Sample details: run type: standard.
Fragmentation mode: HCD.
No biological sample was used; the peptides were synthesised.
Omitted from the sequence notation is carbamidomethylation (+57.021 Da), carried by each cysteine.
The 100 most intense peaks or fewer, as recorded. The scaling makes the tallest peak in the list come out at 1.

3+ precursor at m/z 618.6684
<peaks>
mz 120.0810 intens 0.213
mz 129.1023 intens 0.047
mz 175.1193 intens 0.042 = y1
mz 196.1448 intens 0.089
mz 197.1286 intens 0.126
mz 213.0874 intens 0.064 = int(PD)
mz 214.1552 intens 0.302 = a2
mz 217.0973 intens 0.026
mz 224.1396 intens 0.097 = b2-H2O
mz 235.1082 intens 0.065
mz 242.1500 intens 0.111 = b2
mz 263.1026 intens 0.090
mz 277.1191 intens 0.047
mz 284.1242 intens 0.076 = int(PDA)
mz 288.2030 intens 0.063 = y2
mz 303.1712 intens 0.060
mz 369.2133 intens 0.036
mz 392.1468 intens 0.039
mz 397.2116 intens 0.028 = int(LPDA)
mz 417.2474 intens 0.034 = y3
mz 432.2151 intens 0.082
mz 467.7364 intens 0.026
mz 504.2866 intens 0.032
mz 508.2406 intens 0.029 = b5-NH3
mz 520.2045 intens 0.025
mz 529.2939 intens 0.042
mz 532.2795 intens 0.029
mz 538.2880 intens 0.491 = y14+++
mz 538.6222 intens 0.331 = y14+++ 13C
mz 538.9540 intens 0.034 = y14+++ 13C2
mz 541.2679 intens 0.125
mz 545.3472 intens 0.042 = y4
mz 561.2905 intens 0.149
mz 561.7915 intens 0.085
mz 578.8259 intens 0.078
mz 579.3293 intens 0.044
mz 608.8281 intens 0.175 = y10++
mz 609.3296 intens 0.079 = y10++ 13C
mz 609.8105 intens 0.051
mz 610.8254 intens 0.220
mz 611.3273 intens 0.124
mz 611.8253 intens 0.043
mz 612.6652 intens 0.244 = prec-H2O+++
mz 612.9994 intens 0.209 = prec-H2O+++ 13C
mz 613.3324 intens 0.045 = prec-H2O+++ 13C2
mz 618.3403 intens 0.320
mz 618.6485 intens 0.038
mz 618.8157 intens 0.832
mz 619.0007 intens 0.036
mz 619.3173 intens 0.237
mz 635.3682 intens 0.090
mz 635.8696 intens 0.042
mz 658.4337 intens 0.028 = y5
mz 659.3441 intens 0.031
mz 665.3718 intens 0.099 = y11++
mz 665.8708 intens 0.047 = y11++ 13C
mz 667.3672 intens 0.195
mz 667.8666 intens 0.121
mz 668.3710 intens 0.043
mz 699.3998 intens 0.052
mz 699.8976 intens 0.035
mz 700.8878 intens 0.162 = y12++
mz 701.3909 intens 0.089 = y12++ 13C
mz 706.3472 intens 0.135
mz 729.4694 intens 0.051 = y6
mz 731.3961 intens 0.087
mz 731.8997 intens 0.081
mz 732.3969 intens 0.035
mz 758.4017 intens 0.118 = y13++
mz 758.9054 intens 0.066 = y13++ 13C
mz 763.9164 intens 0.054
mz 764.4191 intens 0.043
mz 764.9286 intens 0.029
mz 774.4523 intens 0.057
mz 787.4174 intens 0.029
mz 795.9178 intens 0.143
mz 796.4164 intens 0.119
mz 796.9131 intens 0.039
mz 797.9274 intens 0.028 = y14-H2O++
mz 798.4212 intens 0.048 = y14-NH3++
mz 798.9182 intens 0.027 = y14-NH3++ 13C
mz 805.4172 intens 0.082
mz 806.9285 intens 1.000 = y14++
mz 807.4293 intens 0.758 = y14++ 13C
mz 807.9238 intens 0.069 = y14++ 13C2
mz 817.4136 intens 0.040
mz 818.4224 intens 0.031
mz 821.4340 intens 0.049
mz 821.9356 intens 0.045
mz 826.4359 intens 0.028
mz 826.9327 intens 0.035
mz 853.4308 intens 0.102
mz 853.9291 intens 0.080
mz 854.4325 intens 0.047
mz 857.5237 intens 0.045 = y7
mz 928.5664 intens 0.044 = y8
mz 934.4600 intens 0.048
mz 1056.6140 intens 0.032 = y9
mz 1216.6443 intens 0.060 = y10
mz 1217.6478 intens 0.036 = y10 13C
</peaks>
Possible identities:
- QLPDAICQAQALKELR: 99%
Mass error: +0.2 ppm; Observed mass: 1852.983 Da; Stretches of unproven order: Q1-L2